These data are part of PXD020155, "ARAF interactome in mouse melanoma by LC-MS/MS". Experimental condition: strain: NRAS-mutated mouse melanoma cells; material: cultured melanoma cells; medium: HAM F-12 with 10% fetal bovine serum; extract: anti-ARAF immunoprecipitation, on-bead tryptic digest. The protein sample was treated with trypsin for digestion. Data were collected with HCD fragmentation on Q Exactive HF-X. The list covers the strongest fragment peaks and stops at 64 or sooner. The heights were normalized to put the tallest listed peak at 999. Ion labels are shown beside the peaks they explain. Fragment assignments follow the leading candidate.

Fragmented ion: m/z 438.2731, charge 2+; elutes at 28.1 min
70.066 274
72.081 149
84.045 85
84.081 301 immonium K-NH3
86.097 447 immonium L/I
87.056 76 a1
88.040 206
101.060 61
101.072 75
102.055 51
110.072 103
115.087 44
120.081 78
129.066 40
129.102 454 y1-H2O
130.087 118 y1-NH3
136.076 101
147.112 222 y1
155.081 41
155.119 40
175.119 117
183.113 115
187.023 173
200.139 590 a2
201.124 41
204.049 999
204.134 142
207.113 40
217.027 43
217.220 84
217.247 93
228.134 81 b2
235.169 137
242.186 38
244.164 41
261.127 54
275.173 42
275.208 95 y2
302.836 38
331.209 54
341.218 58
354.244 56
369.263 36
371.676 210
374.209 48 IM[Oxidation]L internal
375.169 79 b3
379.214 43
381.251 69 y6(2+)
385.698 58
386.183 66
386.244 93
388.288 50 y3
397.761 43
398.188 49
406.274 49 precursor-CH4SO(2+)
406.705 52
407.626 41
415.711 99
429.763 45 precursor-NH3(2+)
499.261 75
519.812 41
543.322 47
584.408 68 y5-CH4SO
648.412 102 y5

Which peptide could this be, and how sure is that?
1) NIM[Oxidation]LLKK (very high)

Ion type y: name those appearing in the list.
y1, y2, y3, y5 and y6.

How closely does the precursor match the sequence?
The calculated m/z equals 438.2728; accordingly, the error equals +0.7 ppm.